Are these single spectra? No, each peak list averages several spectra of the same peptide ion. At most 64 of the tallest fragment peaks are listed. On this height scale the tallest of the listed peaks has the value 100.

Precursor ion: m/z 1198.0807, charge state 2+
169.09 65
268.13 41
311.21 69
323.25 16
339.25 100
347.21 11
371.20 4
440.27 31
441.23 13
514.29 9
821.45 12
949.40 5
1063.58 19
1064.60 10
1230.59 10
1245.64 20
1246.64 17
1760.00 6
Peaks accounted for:
* 347.21 = y3
* 821.45 = y7
* 949.40 = y8
* 1063.58 = y10
* 1230.59 = y11
* 1760.00 = y16
* 440.27 = b5
* 1245.64 = y12-H3PO4
* 1064.60 = y10 isotope
* 1246.64 = y12-H3PO4 isotope
Sequences that fit:
  TVPAAVPAVVFLS(ph)GGQSEEEATR (90%)
PTMs: phosphorylation on S13 | Elemental formula: C101H164N27O38P | Calculated mass: 2394.1468 Da | Backbone bonds with an ion: 7 of 22

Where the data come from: Source organism: Zea mays. Fragmentation technique: HCD. MS2 resolution: low (0.5 m/z tolerance).